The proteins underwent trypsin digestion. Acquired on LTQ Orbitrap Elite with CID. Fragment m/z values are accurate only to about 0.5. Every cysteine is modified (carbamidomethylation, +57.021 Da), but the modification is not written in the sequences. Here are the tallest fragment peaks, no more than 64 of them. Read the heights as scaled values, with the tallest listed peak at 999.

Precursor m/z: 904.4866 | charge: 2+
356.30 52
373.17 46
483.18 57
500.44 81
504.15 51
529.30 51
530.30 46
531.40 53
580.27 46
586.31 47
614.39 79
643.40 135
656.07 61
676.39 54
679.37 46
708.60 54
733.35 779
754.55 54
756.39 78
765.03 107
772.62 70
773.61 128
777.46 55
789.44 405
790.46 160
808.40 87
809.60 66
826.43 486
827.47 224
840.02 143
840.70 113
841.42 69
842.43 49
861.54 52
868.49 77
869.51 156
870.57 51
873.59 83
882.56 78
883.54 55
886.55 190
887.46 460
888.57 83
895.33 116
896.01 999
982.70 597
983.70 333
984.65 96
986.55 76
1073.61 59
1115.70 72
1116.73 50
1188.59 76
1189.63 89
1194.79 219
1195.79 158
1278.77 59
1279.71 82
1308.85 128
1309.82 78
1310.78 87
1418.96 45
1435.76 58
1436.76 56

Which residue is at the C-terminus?
Arginine, written R.

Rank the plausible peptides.
EVDRNPDLLIAAQPTR 99%

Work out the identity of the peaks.
- y3-NH3+, 356.30
- y3+, 373.17
- b4+, 500.44
- a5+, 586.31
- b5+, 614.39
- y6+, 643.40
- y13++, 733.35
- y7+, 756.39
- b7-H2O+, 808.40
- b7+, 826.43
- b7+ iso1, 827.47
- y15++, 840.02
- y8+, 869.51
- y8+ iso1, 870.57
- precursor-H2O++, 895.33
- y9+, 982.70
- y9+ iso1, 983.70
- y11+, 1194.79
- y11+ iso1, 1195.79
- y12+, 1308.85
- y12+ iso1, 1309.82
- b13+, 1435.76
- b13+ iso1, 1436.76

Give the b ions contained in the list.
b4, b5, b7 and b13.